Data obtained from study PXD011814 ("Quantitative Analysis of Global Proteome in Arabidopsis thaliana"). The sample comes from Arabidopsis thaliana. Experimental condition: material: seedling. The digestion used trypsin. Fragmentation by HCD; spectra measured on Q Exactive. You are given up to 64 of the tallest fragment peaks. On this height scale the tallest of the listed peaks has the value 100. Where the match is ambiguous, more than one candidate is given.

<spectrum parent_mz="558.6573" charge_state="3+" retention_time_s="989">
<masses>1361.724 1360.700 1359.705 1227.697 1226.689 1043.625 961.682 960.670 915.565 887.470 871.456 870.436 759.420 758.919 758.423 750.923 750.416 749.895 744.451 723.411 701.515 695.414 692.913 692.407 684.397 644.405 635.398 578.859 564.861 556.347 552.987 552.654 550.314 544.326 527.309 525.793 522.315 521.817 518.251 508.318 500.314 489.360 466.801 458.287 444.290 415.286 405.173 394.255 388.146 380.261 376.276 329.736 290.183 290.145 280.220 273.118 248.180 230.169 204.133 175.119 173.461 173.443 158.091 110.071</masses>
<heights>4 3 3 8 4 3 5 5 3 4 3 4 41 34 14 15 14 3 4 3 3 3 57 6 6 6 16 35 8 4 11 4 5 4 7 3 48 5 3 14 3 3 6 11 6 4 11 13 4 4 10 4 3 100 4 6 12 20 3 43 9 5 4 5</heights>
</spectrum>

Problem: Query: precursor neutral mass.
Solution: First m/z − 1.00728, then × 3: 1672.950 Da.

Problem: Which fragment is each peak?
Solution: 175.119 is y1, 290.145 is y2, 405.173 is y3, 518.251 is y4, 329.736 is b2 2+, 394.255 is b3 2+, 915.565 is b4, 458.287 is b4 2+, 1043.625 is b5, 522.315 is b5 2+, 578.859 is b6 2+, 635.398 is b7 2+, 692.913 is b8 2+, 158.091 is y1-NH3, 273.118 is y2-NH3, 388.146 is y3-NH3, 870.436 is y7-NH3, 684.397 is b8-NH3 2+, 552.654 is parent-H2O 3+, 552.987 is parent-NH3 3+, 230.169 is intact tag

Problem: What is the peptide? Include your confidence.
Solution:
* [TMT6plex]-K[TMT6plex]AEQQLIN[Deamidated]DR (0.99)